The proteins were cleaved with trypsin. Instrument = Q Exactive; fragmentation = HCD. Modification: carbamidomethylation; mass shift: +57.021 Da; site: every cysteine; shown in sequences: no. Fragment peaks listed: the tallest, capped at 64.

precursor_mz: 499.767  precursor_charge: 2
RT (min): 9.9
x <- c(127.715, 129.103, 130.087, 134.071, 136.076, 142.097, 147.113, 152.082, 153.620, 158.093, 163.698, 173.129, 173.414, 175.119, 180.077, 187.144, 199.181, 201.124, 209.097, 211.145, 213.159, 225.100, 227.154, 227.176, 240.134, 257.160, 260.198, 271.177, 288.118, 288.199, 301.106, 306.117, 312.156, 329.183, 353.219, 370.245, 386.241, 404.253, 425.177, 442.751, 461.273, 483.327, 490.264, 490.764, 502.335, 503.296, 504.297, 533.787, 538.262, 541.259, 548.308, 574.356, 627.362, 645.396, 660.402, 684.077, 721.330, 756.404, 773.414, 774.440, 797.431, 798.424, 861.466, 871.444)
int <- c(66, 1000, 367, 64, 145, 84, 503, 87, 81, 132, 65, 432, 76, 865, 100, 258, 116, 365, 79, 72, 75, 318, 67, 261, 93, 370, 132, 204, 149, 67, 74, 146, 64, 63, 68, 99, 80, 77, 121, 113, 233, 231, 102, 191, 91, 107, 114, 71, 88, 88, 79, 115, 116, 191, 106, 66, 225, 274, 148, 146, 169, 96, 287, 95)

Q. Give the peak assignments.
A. 147.113 y1 +K | 260.198 y2 +L | 404.253 y4 +GS | 461.273 y5 +G | 574.356 y6 +I | 645.396 y7 +A | 774.440 y8 +E | 861.466 y9 +S | 225.100 b2 +HS | 425.177 b4 +EA | 538.262 b5 +I | 129.103 y1-H2O | 130.087 y1-NH3 | 386.241 y4-H2O | 721.330 b8-H2O | 490.764 parent-H2O++ | 288.118 internal SEA

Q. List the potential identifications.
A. HSEAIGGSLK
How sure: 0.99

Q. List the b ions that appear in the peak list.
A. b2, b4 and b5.

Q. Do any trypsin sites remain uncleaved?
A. There are none.

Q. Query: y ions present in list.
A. y1, y2, y4, y5, y6, y7, y8 and y9.

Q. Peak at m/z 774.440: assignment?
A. The ion y8 accounts for m/z 774.440: the last 8 residues (EAIGGSLK), charge 1+.